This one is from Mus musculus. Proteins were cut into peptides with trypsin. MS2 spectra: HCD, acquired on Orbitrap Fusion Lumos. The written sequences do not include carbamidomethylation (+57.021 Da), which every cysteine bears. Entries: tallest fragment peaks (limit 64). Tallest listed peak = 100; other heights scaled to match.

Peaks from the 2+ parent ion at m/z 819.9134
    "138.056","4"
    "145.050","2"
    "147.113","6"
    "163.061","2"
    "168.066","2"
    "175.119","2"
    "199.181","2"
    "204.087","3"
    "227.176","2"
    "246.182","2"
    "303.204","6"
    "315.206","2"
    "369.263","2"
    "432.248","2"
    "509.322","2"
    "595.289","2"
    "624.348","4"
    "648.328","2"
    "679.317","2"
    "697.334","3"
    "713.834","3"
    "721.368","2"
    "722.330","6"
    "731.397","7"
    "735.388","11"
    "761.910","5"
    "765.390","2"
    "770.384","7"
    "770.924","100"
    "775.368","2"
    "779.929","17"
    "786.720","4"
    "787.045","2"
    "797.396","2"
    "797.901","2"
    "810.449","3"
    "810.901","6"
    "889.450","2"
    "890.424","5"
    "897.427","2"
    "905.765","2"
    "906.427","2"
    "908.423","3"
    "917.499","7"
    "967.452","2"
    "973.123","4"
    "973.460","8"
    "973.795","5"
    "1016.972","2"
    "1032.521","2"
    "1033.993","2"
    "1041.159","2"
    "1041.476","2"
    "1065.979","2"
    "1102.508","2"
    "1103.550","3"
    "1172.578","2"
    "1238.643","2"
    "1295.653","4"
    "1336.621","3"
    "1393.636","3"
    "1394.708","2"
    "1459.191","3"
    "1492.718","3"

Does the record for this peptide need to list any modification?
Yes, phosphorylation on S4.

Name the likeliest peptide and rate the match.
{"VIRS(ph)ADVSPTTEGVK": "99%"}

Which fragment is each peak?
147.11 (y1), 246.18 (y2), 303.20 (y3), 369.26 (b3), 432.25 (y4), 509.32 (b5-H3PO4), 595.29 (b11-H2O²⁺), 624.35 (b6-H3PO4), 648.33 (b13-H3PO4²⁺), 697.33 (b13²⁺), 713.83 (y13²⁺), 722.33 (b6), 731.40 (y7), 770.38 (y14²⁺), 770.92 (precursor-H3PO4²⁺), 810.45 (b8-H3PO4), 810.90 (precursor-H2O²⁺), 890.42 (b8-H2O), 908.42 (b8), 917.50 (y9), 1032.52 (y10), 1103.55 (y11), 1172.58 (y12-H3PO4), 1238.64 (b12-H3PO4), 1295.65 (b13-H3PO4), 1336.62 (b12), 1393.64 (b13), 1492.72 (b14)

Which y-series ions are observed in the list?
y1, y2, y3, y4, y7, y9, y10, y11, y13 and y14.

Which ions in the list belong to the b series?
b3, b6, b8, b12, b13 and b14.